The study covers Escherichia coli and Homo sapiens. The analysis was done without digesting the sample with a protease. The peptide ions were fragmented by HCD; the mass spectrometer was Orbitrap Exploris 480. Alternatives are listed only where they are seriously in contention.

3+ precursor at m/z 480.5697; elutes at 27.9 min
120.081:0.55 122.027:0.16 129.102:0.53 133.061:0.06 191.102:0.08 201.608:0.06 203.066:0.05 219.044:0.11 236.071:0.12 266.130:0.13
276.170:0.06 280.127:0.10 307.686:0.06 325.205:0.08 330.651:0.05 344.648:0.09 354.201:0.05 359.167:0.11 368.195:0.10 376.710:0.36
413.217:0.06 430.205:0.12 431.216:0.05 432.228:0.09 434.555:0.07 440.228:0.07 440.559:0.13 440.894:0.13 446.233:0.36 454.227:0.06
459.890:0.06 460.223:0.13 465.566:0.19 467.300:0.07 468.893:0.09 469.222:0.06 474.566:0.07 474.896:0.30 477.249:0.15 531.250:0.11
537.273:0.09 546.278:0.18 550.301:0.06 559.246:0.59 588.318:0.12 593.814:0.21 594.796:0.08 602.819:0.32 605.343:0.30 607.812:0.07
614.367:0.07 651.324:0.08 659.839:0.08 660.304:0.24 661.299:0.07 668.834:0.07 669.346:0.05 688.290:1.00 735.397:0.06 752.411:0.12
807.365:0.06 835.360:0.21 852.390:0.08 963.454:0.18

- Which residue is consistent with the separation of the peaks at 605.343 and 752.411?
  With a residue mass of 147.068, phenylalanine (F) matches the gap of 147.068.

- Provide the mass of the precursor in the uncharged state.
  1438.687 Da, the result of (m/z minus 1.00728) times 3.

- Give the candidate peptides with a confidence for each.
  1. SDRAEEFKKLNC, almost certain, 99%

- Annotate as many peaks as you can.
  m/z 122.03: y1
m/z 236.07: y2
m/z 477.25: y4
m/z 605.34: y5
m/z 752.41: y6
m/z 376.71: y6++
m/z 413.22: y10+++
m/z 203.07: b2
m/z 359.17: b3
m/z 430.21: b4
m/z 559.25: b5
m/z 280.13: b5++
m/z 688.29: b6
m/z 344.65: b6++
m/z 835.36: b7
m/z 963.45: b8
m/z 546.28: b9++
m/z 602.82: b10++
m/z 659.84: b11++
m/z 219.04: y2-NH3
m/z 460.22: y4-NH3
m/z 588.32: y5-NH3
m/z 368.20: y6-NH3++
m/z 432.23: y7-H2O++
m/z 537.27: b9-H2O++
m/z 593.81: b10-H2O++
m/z 651.32: b11-NH3++
m/z 531.25: a5
m/z 807.37: a7
m/z 474.57: prec-H2O+++
m/z 474.90: prec-NH3+++
m/z 276.17: int(FK)
m/z 120.08: immonium F